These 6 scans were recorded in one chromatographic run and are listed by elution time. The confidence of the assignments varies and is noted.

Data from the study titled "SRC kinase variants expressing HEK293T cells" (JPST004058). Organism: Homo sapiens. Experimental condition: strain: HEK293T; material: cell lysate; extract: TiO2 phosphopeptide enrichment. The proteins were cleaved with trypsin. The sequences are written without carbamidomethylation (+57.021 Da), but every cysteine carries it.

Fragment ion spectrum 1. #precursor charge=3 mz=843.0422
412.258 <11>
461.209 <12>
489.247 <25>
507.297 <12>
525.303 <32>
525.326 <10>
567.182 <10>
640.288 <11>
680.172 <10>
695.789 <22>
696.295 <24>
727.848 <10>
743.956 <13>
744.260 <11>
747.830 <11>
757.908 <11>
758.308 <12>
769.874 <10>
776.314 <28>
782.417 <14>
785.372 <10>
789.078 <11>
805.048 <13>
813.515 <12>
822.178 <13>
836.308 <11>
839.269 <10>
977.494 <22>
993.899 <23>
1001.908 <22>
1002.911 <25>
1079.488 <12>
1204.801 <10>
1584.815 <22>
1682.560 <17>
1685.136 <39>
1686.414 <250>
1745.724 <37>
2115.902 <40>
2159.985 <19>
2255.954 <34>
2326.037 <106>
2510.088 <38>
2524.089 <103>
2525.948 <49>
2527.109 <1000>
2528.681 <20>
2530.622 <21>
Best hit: GGSPIIQEPEEPSEHREESS[Phospho]PR
Est. probability: 70%
Other contenders: GGSPIIQEPEEPSEHREES[Phospho]SPR - 10%; GGSPIIQEPEEPS[Phospho]EHREESSPR - 10%
The peaks do not settle the modification site.
Source protein: Ankyrin-2 (ANK2, Q01484) | Protein's organism: Homo sapiens | Observed mass: 2526.105 Da
Assigned peaks under the best match:
412.258 <11> (unassigned)
461.209 <12> (unassigned)
489.247 <25> (unassigned)
507.297 <12> (b(6)-H2O)
525.303 <32> (b(6))
525.326 <10> (unassigned)
567.182 <10> (unassigned)
640.288 <11> (unassigned)
680.172 <10> (unassigned)
695.789 <22> (y(11) 2+)
696.295 <24> (y(11) 2+ M+1)
727.848 <10> (unassigned)
743.956 <13> (unassigned)
744.260 <11> (unassigned)
747.830 <11> (unassigned)
757.908 <11> (unassigned)
758.308 <12> (unassigned)
769.874 <10> (unassigned)
776.314 <28> (unassigned)
782.417 <14> (b(8))
785.372 <10> (b(15)-H2O 2+)
789.078 <11> (unassigned)
805.048 <13> (unassigned)
813.515 <12> (unassigned)
822.178 <13> (unassigned)
836.308 <11> (unassigned)
839.269 <10> (unassigned)
977.494 <22> (unassigned)
993.899 <23> (unassigned)
1001.908 <22> (y(16) 2+)
1002.911 <25> (unassigned)
1079.488 <12> (b(20)-H3PO4 2+)
1204.801 <10> (unassigned)
1584.815 <22> (unassigned)
1682.560 <17> (unassigned)
1685.136 <39> (unassigned)
1686.414 <250> (unassigned)
1745.724 <37> (y(14))
2115.902 <40> (y(17))
2159.985 <19> (unassigned)
2255.954 <34> (b(20))
2326.037 <106> (y(19))
2510.088 <38> (unassigned)
2524.089 <103> (unassigned)
2525.948 <49> (unassigned)
2527.109 <1000> (precursor)
2528.681 <20> (unassigned)
2530.622 <21> (unassigned)

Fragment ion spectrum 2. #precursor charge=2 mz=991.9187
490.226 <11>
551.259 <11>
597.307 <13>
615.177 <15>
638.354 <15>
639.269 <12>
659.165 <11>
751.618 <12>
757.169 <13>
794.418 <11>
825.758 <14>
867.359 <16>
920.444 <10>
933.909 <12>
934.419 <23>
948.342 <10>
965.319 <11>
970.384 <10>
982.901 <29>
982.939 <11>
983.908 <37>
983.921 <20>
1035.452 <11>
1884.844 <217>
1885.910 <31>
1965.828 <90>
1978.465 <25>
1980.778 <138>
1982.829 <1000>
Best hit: ERVPDS[Phospho]PSPAPS[Phospho]LEEGR
Est. probability: 55%
Other contenders: ERVPDSPS[Phospho]PAPS[Phospho]LEEGR - 35%
The peaks do not settle the modification site.
Source protein: Dachshund homolog 1 (DACH1, Q9UI36) | Protein's organism: Homo sapiens | Observed mass: 1981.823 Da
Assigned peaks under the best match:
490.226 <11> (y(4))
551.259 <11> (unassigned)
597.307 <13> (b(5))
615.177 <15> (unassigned)
638.354 <15> (unassigned)
639.269 <12> (unassigned)
659.165 <11> (unassigned)
751.618 <12> (unassigned)
757.169 <13> (unassigned)
794.418 <11> (unassigned)
825.758 <14> (unassigned)
867.359 <16> (y(7))
920.444 <10> (unassigned)
933.909 <12> (unassigned)
934.419 <23> (unassigned)
948.342 <10> (unassigned)
965.319 <11> (unassigned)
970.384 <10> (unassigned)
982.901 <29> (precursor-H2O 2+)
982.939 <11> (unassigned)
983.908 <37> (unassigned)
983.921 <20> (unassigned)
1035.452 <11> (y(9))
1884.844 <217> (unassigned)
1885.910 <31> (unassigned)
1965.828 <90> (unassigned)
1978.465 <25> (unassigned)
1980.778 <138> (unassigned)
1982.829 <1000> (precursor)

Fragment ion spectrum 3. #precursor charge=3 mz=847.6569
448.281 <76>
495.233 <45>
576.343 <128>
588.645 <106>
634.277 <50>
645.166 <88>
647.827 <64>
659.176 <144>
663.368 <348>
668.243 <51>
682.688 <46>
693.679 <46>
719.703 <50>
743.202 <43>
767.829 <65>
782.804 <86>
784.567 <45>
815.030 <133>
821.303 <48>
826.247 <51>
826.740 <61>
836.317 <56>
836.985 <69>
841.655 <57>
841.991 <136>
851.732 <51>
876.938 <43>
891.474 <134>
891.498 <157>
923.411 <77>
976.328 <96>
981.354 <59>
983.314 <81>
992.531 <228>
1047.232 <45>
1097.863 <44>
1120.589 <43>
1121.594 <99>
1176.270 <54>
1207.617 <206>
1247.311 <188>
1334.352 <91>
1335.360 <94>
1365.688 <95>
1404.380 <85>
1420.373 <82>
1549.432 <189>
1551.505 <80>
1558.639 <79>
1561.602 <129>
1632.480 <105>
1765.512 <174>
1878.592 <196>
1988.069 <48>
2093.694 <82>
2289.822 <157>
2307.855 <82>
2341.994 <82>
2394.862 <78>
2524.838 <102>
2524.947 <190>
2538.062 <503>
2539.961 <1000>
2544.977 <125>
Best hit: DSHS[Phospho]S[Phospho]EEDEASSQTDLSQTISK
Est. probability: 40%
Other contenders: DS[Phospho]HSS[Phospho]EEDEASSQTDLSQTISK - 30%; DS[Phospho]HS[Phospho]SEEDEASSQTDLSQTISK - 25%
The peaks do not settle the modification site.
Source protein: Torsin-1A-interacting protein 1 (TOR1AIP1, Q5JTV8) | Protein's organism: Homo sapiens | Observed mass: 2539.949 Da
Assigned peaks under the best match:
448.281 <76> (y(4))
495.233 <45> (unassigned)
576.343 <128> (y(5))
588.645 <106> (b(9) 2+)
634.277 <50> (unassigned)
645.166 <88> (unassigned)
647.827 <64> (y(12) 2+)
659.176 <144> (unassigned)
663.368 <348> (y(6))
668.243 <51> (unassigned)
682.688 <46> (unassigned)
693.679 <46> (unassigned)
719.703 <50> (unassigned)
743.202 <43> (unassigned)
767.829 <65> (unassigned)
782.804 <86> (unassigned)
784.567 <45> (unassigned)
815.030 <133> (unassigned)
821.303 <48> (unassigned)
826.247 <51> (unassigned)
826.740 <61> (unassigned)
836.317 <56> (unassigned)
836.985 <69> (unassigned)
841.655 <57> (precursor-H2O 3+)
841.991 <136> (precursor-NH3 3+)
851.732 <51> (unassigned)
876.938 <43> (unassigned)
891.474 <134> (y(8))
891.498 <157> (unassigned)
923.411 <77> (unassigned)
976.328 <96> (unassigned)
981.354 <59> (unassigned)
983.314 <81> (b(17) 2+)
992.531 <228> (y(9))
1047.232 <45> (b(8))
1097.863 <44> (b(19) 2+)
1120.589 <43> (y(10))
1121.594 <99> (unassigned)
1176.270 <54> (b(9))
1207.617 <206> (y(11))
1247.311 <188> (b(10))
1334.352 <91> (b(11))
1335.360 <94> (b(11) M+1)
1365.688 <95> (y(13))
1404.380 <85> (unassigned)
1420.373 <82> (unassigned)
1549.432 <189> (b(13))
1551.505 <80> (unassigned)
1558.639 <79> (unassigned)
1561.602 <129> (unassigned)
1632.480 <105> (b(14)-H2O)
1765.512 <174> (b(15))
1878.592 <196> (b(16))
1988.069 <48> (unassigned)
2093.694 <82> (b(18))
2289.822 <157> (b(20)-H2O)
2307.855 <82> (b(20))
2341.994 <82> (unassigned)
2394.862 <78> (b(21))
2524.838 <102> (unassigned)
2524.947 <190> (unassigned)
2538.062 <503> (unassigned)
2539.961 <1000> (unassigned)
2544.977 <125> (unassigned)

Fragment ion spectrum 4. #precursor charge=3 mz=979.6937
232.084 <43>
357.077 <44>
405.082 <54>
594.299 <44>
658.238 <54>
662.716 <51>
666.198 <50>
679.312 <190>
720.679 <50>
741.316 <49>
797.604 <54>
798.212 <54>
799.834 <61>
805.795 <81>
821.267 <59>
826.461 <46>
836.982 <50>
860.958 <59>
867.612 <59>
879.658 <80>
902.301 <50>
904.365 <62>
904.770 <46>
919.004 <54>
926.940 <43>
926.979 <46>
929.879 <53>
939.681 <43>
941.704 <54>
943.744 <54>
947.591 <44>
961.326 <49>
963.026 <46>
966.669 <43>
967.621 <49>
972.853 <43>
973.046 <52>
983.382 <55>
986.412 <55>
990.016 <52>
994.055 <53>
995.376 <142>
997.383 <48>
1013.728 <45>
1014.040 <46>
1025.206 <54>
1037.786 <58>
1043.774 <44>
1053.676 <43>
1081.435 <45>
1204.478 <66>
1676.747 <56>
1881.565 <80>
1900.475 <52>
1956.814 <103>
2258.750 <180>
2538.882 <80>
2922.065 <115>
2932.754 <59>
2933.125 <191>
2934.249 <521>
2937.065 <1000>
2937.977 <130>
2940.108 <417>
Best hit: DTSENADGQSDENKDDY[Phospho]T[Phospho]IPDEYR
Est. probability: 30%
Other contenders: DTS[Phospho]ENADGQSDENKDDY[Phospho]TIPDEYR - 5%; DT[Phospho]SENADGQSDENKDDY[Phospho]TIPDEYR - 5%; DTSENADGQS[Phospho]DENKDDY[Phospho]TIPDEYR - 5%
The peaks do not settle the modification site.
Observed mass: 2936.059 Da
Assigned peaks under the best match:
232.084 <43> (unassigned)
357.077 <44> (unassigned)
405.082 <54> (unassigned)
594.299 <44> (unassigned)
658.238 <54> (unassigned)
662.716 <51> (unassigned)
666.198 <50> (unassigned)
679.312 <190> (y(5))
720.679 <50> (unassigned)
741.316 <49> (unassigned)
797.604 <54> (unassigned)
798.212 <54> (unassigned)
799.834 <61> (unassigned)
805.795 <81> (unassigned)
821.267 <59> (unassigned)
826.461 <46> (unassigned)
836.982 <50> (unassigned)
860.958 <59> (unassigned)
867.612 <59> (unassigned)
879.658 <80> (unassigned)
902.301 <50> (unassigned)
904.365 <62> (unassigned)
904.770 <46> (unassigned)
919.004 <54> (unassigned)
926.940 <43> (unassigned)
926.979 <46> (unassigned)
929.879 <53> (unassigned)
939.681 <43> (unassigned)
941.704 <54> (unassigned)
943.744 <54> (unassigned)
947.591 <44> (unassigned)
961.326 <49> (unassigned)
963.026 <46> (unassigned)
966.669 <43> (unassigned)
967.621 <49> (unassigned)
972.853 <43> (unassigned)
973.046 <52> (unassigned)
983.382 <55> (unassigned)
986.412 <55> (unassigned)
990.016 <52> (unassigned)
994.055 <53> (unassigned)
995.376 <142> (unassigned)
997.383 <48> (unassigned)
1013.728 <45> (unassigned)
1014.040 <46> (unassigned)
1025.206 <54> (unassigned)
1037.786 <58> (unassigned)
1043.774 <44> (unassigned)
1053.676 <43> (unassigned)
1081.435 <45> (unassigned)
1204.478 <66> (unassigned)
1676.747 <56> (unassigned)
1881.565 <80> (unassigned)
1900.475 <52> (unassigned)
1956.814 <103> (unassigned)
2258.750 <180> (b(19))
2538.882 <80> (unassigned)
2922.065 <115> (unassigned)
2932.754 <59> (unassigned)
2933.125 <191> (unassigned)
2934.249 <521> (unassigned)
2937.065 <1000> (precursor)
2937.977 <130> (unassigned)
2940.108 <417> (unassigned)

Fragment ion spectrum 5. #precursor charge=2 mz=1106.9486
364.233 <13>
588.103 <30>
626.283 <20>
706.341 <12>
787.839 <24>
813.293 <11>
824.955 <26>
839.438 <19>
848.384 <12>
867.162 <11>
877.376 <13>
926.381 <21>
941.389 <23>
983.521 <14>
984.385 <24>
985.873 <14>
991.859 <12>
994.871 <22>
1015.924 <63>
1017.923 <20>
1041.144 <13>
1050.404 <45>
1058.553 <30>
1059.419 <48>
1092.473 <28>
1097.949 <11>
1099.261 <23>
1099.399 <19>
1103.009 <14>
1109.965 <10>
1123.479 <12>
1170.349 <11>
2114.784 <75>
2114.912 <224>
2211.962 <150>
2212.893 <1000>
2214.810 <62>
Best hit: IIHGSES[Phospho]MDSGIS[Phospho]LDNSYK
Est. probability: 10%
Other contenders: IIHGS[Phospho]ESMDSGIS[Phospho]LDNSYK - 10%; IIHGSES[Phospho]MDS[Phospho]GISLDNSYK - 10%; IIHGS[Phospho]ESMDS[Phospho]GISLDNSYK - 5%
The peaks do not settle the modification site.
Observed mass: 2211.883 Da
Assigned peaks under the best match:
364.233 <13> (b(3))
588.103 <30> (unassigned)
626.283 <20> (y(5))
706.341 <12> (b(7)-H3PO4)
787.839 <24> (unassigned)
813.293 <11> (unassigned)
824.955 <26> (unassigned)
839.438 <19> (unassigned)
848.384 <12> (unassigned)
867.162 <11> (unassigned)
877.376 <13> (unassigned)
926.381 <21> (unassigned)
941.389 <23> (unassigned)
983.521 <14> (unassigned)
984.385 <24> (unassigned)
985.873 <14> (unassigned)
991.859 <12> (unassigned)
994.871 <22> (unassigned)
1015.924 <63> (unassigned)
1017.923 <20> (unassigned)
1041.144 <13> (unassigned)
1050.404 <45> (b(9))
1058.553 <30> (unassigned)
1059.419 <48> (y(9)-NH3)
1092.473 <28> (unassigned)
1097.949 <11> (precursor-H2O 2+)
1099.261 <23> (unassigned)
1099.399 <19> (unassigned)
1103.009 <14> (unassigned)
1109.965 <10> (unassigned)
1123.479 <12> (unassigned)
1170.349 <11> (unassigned)
2114.784 <75> (unassigned)
2114.912 <224> (unassigned)
2211.962 <150> (unassigned)
2212.893 <1000> (precursor)
2214.810 <62> (unassigned)

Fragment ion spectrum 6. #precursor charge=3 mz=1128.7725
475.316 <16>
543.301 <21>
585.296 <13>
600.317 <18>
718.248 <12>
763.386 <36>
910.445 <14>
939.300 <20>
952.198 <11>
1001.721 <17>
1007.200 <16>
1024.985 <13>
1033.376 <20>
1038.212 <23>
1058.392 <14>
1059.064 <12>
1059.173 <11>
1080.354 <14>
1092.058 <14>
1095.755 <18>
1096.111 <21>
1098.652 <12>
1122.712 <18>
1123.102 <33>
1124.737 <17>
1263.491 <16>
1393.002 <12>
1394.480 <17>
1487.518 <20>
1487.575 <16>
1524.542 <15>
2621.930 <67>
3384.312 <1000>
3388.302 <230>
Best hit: VLQAMGYPTGFDADIECMSSDEKS[Phospho]DNES[Phospho]K
Est. probability: 5%
Other contenders: VLQAMGYPTGFDADIECMSS[Phospho]DEKSDNES[Phospho]K - 5%; VLQAMGYPTGFDADIECMS[Phospho]SDEKSDNES[Phospho]K - 5%; VLQAMGYPTGFDADIECMSS[Phospho]DEKS[Phospho]DNESK - 5%
The peaks do not settle the modification site.
Observed mass: 3383.296 Da
Assigned peaks under the best match:
475.316 <16> (unassigned)
543.301 <21> (b(5))
585.296 <13> (unassigned)
600.317 <18> (b(6))
718.248 <12> (unassigned)
763.386 <36> (b(7))
910.445 <14> (unassigned)
939.300 <20> (unassigned)
952.198 <11> (unassigned)
1001.721 <17> (unassigned)
1007.200 <16> (unassigned)
1024.985 <13> (unassigned)
1033.376 <20> (unassigned)
1038.212 <23> (unassigned)
1058.392 <14> (unassigned)
1059.064 <12> (unassigned)
1059.173 <11> (unassigned)
1080.354 <14> (unassigned)
1092.058 <14> (unassigned)
1095.755 <18> (y(28) 3+)
1096.111 <21> (precursor-H3PO4 3+)
1098.652 <12> (unassigned)
1122.712 <18> (unassigned)
1123.102 <33> (precursor-NH3 3+)
1124.737 <17> (unassigned)
1263.491 <16> (unassigned)
1393.002 <12> (y(23) 2+)
1394.480 <17> (unassigned)
1487.518 <20> (unassigned)
1487.575 <16> (unassigned)
1524.542 <15> (unassigned)
2621.930 <67> (y(22))
3384.312 <1000> (precursor)
3388.302 <230> (unassigned)